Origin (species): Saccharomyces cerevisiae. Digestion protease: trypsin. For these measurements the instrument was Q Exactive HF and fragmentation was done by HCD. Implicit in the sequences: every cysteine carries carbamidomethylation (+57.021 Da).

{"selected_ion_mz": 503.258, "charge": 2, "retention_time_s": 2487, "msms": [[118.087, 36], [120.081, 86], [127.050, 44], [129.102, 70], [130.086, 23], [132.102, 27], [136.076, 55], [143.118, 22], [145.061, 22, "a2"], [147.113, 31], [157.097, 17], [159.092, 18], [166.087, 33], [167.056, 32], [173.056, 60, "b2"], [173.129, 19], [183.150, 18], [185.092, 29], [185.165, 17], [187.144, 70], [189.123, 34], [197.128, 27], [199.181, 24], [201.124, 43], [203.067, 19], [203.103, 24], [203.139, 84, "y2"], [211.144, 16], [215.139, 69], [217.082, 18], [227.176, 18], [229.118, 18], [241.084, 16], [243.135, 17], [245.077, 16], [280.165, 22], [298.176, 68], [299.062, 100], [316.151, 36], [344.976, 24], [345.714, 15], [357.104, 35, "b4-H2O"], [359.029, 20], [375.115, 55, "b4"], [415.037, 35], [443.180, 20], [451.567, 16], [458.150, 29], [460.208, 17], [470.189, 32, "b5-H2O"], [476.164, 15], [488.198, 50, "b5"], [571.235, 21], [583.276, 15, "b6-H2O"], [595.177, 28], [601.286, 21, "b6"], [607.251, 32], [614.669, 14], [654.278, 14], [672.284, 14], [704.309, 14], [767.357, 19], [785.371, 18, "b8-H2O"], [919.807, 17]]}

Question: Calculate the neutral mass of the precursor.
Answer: Applying (m/z − 1.00728) × 2 yields 1004.501 Da.

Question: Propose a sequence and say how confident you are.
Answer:
1. GDSDILTTLA: 0.99

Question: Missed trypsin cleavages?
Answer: There are none.